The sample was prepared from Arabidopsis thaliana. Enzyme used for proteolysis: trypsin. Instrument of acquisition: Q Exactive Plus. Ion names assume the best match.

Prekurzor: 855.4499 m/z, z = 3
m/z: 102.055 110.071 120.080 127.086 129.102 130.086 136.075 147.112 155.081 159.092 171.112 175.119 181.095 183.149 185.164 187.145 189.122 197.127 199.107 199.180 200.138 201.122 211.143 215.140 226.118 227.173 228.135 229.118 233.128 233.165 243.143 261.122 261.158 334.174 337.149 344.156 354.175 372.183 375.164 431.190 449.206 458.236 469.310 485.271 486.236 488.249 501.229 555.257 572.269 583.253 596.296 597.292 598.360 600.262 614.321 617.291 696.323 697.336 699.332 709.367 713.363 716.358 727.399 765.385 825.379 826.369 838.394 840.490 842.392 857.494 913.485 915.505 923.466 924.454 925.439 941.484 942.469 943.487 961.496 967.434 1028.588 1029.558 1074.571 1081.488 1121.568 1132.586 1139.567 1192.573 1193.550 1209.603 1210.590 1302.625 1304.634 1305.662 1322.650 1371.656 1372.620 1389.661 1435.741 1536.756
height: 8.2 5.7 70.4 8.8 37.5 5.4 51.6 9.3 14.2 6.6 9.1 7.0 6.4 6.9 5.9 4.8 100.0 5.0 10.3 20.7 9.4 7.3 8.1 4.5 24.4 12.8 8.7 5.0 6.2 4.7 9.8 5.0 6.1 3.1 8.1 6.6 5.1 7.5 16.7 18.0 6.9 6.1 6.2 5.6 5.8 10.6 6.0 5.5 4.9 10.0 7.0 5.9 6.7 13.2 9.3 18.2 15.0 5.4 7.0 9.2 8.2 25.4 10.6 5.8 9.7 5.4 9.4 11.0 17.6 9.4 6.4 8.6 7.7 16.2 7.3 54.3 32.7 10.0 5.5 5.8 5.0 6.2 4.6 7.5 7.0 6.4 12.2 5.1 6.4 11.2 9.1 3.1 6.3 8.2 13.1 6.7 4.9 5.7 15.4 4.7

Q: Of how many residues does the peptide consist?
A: A total of 23 residues.

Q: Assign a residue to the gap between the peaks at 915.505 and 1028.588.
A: The match is leucine or isoleucine (L/I): gap 113.083, residue mass 113.084.

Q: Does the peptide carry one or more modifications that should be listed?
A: Negative.

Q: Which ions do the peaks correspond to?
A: 189.122 -> y2, 915.505 -> y8, 1028.588 -> y9, 1121.568 -> y19²⁺, 155.081 -> b2, 226.118 -> b3, 486.236 -> b5, 713.363 -> b7, 842.392 -> b8, 941.484 -> b9, 1139.567 -> b11, 1302.625 -> b12, 1389.661 -> b13, 1536.756 -> b14, 171.112 -> y2-H2O, 583.253 -> b6-NH3, 696.323 -> b7-NH3, 825.379 -> b8-NH3, 923.466 -> b9-H2O, 924.454 -> b9-NH3, 1371.656 -> b13-H2O, 1372.620 -> b13-NH3, 127.086 -> a2, 458.236 -> a5, 181.095 -> int PT-H2O, 197.127 -> int VP, 199.107 -> int PT, 199.180 -> int LL-CO, 200.138 -> int NL-CO, 201.122 -> int EV-CO, 227.173 -> int LL, 228.135 -> int NL, 229.118 -> int EV, 233.128 -> int PY-CO, 233.165 -> int FL-CO, 243.143 -> int NK, 261.122 -> int PY, 261.158 -> int FL, 354.175 -> int ENK-H2O, 372.183 -> int ENK, 375.164 -> int PYN, 469.310 -> int NKLL, 485.271 -> int ENKL, 488.249 -> int PYNL, 501.229 -> int EENK, 617.291 -> int PYNLE, 716.358 -> int PYNLEV, 102.055 -> immonium E, 120.080 -> immonium F, 136.075 -> immonium Y

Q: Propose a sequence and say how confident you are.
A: GPAPYNLEVPTYSFLEENKLLIG
Certainty: 99%
Competing matches: none close